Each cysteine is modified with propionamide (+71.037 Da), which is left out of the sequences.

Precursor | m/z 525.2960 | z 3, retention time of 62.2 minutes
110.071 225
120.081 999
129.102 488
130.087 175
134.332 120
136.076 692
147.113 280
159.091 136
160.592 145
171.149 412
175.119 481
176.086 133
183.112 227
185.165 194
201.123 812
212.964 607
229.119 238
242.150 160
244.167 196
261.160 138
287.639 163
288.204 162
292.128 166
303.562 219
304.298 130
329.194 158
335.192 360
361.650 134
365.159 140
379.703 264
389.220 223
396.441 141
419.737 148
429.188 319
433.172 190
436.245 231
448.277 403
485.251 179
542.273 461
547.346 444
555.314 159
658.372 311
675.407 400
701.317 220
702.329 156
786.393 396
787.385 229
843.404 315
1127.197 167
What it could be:
  YQHLPFIQVLSTK, probability 99%
PTMs: none
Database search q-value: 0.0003
Protein match: Inositol polyphosphate 5-phosphatase K (INPP5K, A0AAF6DM76)
Measured neutral mass: 1572.866 Da
Order not shown by the fragments: Y1-Q2, P5-F6, S11-T12
Fragment ions: 110.071 = immonium H, 120.081 = immonium F, 129.102 = y1-18, 130.087 = y1-17, 136.076 = immonium Y, 147.113 = y1, 183.112 = int LS-18, 201.123 = int LS, 242.150 = int IQ, 261.160 = int FI, 292.128 = b2, 335.192 = y3, 389.220 = int FIQ, 429.188 = b3, 448.277 = y4, 542.273 = b4, 547.346 = y5, 658.372 = y6-17, 675.407 = y6, 786.393 = b6

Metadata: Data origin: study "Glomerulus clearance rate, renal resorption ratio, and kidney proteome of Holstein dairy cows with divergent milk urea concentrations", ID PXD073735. The sample was taken from Bos taurus. Sample conditions: strain: German Holstein; material: kidney cortex and medulla; medium: total mixed ration, 15% crude protein. Protein digestion was performed with trypsin. Mass spectrometer: Q Exactive HF.